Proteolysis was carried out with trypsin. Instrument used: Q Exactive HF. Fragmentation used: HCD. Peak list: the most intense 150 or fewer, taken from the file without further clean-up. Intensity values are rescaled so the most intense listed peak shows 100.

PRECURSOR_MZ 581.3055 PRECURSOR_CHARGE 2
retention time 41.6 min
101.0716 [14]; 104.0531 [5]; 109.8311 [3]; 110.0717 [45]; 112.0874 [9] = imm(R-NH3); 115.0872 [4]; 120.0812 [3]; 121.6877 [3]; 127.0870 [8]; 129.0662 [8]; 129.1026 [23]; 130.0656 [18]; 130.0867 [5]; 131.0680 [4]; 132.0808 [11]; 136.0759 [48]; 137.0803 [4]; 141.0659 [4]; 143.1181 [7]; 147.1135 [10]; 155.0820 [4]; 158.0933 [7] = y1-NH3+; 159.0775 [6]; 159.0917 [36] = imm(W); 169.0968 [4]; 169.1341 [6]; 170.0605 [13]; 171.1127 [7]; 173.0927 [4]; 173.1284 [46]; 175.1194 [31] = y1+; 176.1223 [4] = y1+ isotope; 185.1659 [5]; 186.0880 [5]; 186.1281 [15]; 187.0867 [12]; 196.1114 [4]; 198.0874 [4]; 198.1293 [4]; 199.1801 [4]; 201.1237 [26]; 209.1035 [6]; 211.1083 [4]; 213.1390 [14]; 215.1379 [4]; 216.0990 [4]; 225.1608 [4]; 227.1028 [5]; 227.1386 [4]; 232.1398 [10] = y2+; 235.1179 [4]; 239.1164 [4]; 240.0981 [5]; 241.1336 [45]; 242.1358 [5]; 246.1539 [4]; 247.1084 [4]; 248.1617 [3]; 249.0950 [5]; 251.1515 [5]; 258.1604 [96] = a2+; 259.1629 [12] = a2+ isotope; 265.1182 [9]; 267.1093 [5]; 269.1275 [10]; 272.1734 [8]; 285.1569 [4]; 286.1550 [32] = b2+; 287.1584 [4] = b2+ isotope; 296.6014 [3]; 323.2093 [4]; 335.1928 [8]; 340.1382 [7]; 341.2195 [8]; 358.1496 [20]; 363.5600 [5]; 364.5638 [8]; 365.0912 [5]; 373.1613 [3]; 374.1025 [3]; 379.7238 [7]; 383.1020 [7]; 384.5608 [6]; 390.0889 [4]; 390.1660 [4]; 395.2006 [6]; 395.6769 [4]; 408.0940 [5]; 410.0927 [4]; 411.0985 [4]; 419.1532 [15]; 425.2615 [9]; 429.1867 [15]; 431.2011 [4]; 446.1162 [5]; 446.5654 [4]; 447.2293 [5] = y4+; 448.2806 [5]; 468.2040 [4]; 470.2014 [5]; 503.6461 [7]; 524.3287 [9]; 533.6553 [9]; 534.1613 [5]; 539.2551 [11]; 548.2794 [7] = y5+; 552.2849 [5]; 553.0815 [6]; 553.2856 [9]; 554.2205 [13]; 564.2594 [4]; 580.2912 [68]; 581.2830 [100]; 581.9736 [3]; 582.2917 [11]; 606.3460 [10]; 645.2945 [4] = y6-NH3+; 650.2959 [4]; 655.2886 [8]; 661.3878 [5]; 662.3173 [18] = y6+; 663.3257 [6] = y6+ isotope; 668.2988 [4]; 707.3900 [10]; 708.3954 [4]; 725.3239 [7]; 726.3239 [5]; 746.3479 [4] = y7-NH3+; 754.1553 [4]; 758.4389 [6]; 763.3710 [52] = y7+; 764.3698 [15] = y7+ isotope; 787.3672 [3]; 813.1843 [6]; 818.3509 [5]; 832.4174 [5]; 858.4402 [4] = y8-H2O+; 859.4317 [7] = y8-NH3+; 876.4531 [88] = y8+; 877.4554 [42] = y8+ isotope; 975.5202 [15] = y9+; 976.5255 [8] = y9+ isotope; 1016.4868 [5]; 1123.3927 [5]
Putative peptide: WVITNTNTGR
Estimated probability: 99%
Other contenders: -
Modified residues: none
Formula: C50H80N16O16
Precursor mass error: +2.3 ppm
Explained intensity: 32%
Measured neutral mass: 1160.596 Da